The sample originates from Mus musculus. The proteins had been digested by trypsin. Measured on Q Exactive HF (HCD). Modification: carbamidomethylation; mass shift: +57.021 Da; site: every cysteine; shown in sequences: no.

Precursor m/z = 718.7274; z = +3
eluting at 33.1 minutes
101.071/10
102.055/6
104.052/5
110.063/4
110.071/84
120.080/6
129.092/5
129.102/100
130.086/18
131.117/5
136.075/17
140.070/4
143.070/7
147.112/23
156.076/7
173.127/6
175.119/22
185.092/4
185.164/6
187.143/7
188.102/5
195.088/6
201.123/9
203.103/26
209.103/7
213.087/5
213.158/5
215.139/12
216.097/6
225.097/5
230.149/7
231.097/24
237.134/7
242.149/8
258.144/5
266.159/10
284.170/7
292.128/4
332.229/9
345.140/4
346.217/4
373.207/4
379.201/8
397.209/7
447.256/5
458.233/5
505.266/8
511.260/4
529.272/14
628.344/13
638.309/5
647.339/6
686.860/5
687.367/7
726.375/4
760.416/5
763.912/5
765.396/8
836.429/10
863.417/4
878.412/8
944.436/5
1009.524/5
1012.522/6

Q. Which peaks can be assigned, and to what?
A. 101.071 [immonium Q], 102.055 [immonium E], 110.071 [immonium H], 129.102 [y1-H2O], 130.086 [y1-NH3], 136.075 [immonium Y], 147.112 [y1], 203.103 [a2], 213.087 [b2-H2O], 231.097 [b2], 258.144 [internal VAS], 266.159 [y2-H2O], 284.170 [y2], 345.140 [b3], 458.233 [y4], 511.260 [y5-H2O], 529.272 [y5], 628.344 [y6], 763.912 [b13++], 765.396 [y7], 836.429 [y8]

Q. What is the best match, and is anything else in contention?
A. TENTKKVIQYLAHVASSHK
ID confidence: 0.99
Next best: none

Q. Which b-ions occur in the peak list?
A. b2, b3 and b13.

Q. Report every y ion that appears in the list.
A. y1, y2, y4, y5, y6, y7 and y8.

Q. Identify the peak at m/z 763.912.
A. What appears at m/z 763.912 is b13++, namely the first 13 residues (TENTKKVIQYLAH), charge 2+.